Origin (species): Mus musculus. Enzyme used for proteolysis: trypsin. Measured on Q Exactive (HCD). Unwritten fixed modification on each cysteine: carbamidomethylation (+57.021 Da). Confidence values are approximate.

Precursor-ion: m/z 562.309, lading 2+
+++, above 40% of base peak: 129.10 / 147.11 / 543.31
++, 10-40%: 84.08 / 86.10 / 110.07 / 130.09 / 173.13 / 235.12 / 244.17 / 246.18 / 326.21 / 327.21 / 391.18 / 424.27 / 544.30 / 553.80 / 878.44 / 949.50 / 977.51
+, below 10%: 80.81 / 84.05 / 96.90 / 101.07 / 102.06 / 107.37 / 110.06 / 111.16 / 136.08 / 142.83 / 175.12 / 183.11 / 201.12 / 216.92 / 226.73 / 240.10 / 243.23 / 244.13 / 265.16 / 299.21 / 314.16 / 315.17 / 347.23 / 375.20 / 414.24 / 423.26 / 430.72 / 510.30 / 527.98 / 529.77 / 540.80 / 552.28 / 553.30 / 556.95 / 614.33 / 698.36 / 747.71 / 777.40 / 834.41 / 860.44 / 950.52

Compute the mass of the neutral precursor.
(m/z − 1.00728) × 2 = 1122.603 Da.

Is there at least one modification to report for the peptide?
No modification to report.

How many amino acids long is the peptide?
The peptide is 9 residues long.

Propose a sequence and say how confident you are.
SLQREYTVK (confidence 99%)

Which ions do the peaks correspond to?
* 84.05 = immonium E-H2O
* 84.08 = immonium K-NH3
* 86.10 = immonium L/I
* 101.07 = immonium Q
* 102.06 = immonium E
* 129.10 = y1-H2O
* 130.09 = y1-NH3
* 136.08 = immonium Y
* 147.11 = y1
* 173.13 = a2
* 183.11 = b2-H2O
* 201.12 = b2
* 246.18 = y2
* 347.23 = y3
* 430.72 = b7-H2O^2
* 510.30 = y4
* 553.30 = precursor-H2O^2
* 553.80 = precursor-H2O^2+i
* 614.33 = b5
* 777.40 = b6
* 860.44 = b7-H2O
* 878.44 = b7
* 977.51 = b8

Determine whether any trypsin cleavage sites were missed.
1 found, after R4.

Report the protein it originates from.
Serum amyloid P-component (Apcs, P12246), residues 138 to 146.